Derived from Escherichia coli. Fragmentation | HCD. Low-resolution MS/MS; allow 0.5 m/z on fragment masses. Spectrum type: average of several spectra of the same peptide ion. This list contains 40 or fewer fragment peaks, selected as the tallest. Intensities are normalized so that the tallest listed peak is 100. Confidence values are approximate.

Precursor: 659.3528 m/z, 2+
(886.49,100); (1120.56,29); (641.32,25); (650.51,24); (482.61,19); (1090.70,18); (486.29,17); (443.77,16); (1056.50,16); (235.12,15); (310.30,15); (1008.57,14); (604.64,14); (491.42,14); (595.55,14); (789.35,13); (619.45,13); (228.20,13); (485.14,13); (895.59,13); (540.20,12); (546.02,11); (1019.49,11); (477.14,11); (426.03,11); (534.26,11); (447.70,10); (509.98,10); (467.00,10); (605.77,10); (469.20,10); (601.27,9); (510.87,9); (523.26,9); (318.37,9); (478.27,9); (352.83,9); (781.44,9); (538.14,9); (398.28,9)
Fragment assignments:
- 228.20: b3
- 310.30: y2
- 398.28: y6^2
- 467.00: y7^2
- 523.26: b6
- 546.02: y9^2
- 595.55: y10^2
- 650.51: precursor-H2O^2
- 895.59: b9
- 1008.57: b10
- 1019.49: y8
- 1090.70: y9
Best candidate: GAVASHC[Carbamidomethyl]VLLYK (confidence 0.99)
Molecular formula: C59H96N16O16S | Theoretical neutral mass: 1316.6911 Da | Intensity explained: 26% | Protein's organism: Escherichia coli | Residues the ladder does not order: G1-A2, C7-L9, Y11-K12